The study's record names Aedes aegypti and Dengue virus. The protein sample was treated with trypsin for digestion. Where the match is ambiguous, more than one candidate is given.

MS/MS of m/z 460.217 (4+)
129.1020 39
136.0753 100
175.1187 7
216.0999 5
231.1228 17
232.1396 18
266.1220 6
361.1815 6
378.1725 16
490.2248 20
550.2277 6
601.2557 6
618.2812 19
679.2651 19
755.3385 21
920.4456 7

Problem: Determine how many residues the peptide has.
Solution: The peptide is 14 residues long.

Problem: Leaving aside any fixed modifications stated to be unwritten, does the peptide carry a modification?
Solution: No, none.

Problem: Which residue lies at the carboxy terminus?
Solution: Arginine [R].

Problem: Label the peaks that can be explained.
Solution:
mz,ion
175.12,y1
232.14,y2
361.18,y3
490.22,y4
618.28,y5
755.34,y6
378.17,y6^2
550.23,b4
679.27,b5
601.26,y5-NH3
266.12,int HQ
136.08,imm Y

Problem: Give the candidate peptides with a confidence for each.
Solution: YDRDEYLKHQEEGR
Match probability: 99%

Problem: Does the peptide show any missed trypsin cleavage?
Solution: The missed-cleavage count is 2, with no cut after R3 and K8.

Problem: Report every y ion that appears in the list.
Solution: y1, y2, y3, y4, y5 and y6.